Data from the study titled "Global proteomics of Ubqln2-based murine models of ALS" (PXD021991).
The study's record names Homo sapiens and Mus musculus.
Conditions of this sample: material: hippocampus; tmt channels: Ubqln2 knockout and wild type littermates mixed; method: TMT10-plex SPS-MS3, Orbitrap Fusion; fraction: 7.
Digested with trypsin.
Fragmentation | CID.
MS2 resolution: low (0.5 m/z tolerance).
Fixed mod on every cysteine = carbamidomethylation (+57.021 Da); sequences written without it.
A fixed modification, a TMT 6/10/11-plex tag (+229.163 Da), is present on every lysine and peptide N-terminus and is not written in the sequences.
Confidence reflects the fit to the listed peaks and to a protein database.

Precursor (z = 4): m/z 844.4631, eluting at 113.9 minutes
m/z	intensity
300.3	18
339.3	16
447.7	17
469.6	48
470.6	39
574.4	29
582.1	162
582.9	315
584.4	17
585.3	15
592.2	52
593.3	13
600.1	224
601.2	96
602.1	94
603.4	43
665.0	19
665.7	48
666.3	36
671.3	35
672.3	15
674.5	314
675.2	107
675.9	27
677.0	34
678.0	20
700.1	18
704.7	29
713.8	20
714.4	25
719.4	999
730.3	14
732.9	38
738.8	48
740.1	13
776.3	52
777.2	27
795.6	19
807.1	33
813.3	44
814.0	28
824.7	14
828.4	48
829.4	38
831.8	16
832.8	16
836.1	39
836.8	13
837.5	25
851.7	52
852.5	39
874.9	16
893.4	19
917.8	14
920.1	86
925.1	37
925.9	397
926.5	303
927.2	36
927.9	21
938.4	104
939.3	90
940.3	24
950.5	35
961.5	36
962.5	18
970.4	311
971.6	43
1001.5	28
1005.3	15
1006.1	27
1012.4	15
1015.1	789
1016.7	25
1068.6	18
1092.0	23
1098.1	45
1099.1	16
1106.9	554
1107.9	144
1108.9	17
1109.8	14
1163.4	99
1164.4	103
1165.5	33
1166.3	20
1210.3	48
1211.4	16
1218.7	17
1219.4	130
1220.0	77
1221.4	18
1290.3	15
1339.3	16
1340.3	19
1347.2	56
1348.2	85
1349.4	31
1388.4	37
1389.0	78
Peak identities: y5+ 600.1, y8+ +PQI 938.4, y8++ 469.6, y10+ +PQ 1163.4, y12++ +PS 674.5, y15++ +PTQ 837.5, y18++ +PPA 970.4, b10++ 719.4, b15++ 950.5, b16++ +Q 1015.1, b18++ +PS 1106.9, b20++ +PQ 1219.4, b23++ +PQI 1388.4, y5-H2O+ or y10++ 582.1, y5+ iso1 601.2
Call: DVSAPPPVSKPPAPTQPSPQPQIPCPAR
Match probability: 90%
Other possibilities: none found
Chemical formula: C145[13C]8H246N38[15N]2O43S
Calculated mass: 3373.8222 Da
Share of listed intensity explained: 51%
Source protein: Pyruvate dehydrogenase protein X component, mitochondrial (Pdhx, Q8BKZ9)
Position in protein: 146-173
Taxon: Mus musculus
Precursor neutral mass: 3373.823 Da
Order taken from the database: D1-K10, P11-A13, P14-T15, P17-S18, P19-Q20, P21-I23, P24-R28